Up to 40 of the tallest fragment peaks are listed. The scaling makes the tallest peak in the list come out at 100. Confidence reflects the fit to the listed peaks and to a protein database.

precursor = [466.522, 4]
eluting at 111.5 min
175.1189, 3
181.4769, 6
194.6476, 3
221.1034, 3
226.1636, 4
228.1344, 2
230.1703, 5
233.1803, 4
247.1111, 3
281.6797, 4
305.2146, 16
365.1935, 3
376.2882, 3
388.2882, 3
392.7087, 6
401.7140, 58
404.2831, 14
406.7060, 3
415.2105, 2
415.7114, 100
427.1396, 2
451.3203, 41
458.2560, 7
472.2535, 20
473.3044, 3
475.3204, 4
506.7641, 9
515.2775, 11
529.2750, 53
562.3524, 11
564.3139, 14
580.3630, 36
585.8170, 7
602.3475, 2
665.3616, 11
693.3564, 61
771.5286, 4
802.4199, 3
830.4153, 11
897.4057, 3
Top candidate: [TMTpro]-VC[Carbamidomethyl]EHLNLLEK[TMTpro] 99%
Calculated mass: 1862.0581 Da; Precursor neutral mass: 1862.059 Da
Matched peaks:
175.1189, 3 (unknown)
181.4769, 6 (unknown)
194.6476, 3 (unknown)
221.1034, 3 (unknown)
226.1636, 4 (y1^2)
228.1344, 2 (internal LN)
230.1703, 5 (unknown)
233.1803, 4 (unknown)
247.1111, 3 (unknown)
281.6797, 4 (y2-18^2)
305.2146, 16 (intact tag)
365.1935, 3 (internal HLN)
376.2882, 3 (a1)
388.2882, 3 (unknown)
392.7087, 6 (unknown)
401.7140, 58 (unknown)
404.2831, 14 (b1)
406.7060, 3 (b4-18^2)
415.2105, 2 (unknown)
415.7114, 100 (b4^2)
427.1396, 2 (internal C[Carbamidomethyl]EH)
451.3203, 41 (y1)
458.2560, 7 (unknown)
472.2535, 20 (b5^2)
473.3044, 3 (unknown)
475.3204, 4 (unknown)
506.7641, 9 (unknown)
515.2775, 11 (unknown)
529.2750, 53 (b6^2)
562.3524, 11 (y2-18)
564.3139, 14 (b2)
580.3630, 36 (y2)
585.8170, 7 (b7^2)
602.3475, 2 (unknown)
665.3616, 11 (a3)
693.3564, 61 (b3)
771.5286, 4 (unknown)
802.4199, 3 (a4)
830.4153, 11 (b4)
897.4057, 3 (unknown)

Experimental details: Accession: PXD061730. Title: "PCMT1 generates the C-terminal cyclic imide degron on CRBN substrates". The study covers Homo sapiens and Mus musculus. The sample: run type: fraction series; material: hippocampus; tmt channels: wild type and Crbn knockout mice (4 each); fraction: 14. The digesting enzyme was trypsin. These are HCD spectra acquired on Orbitrap Eclipse.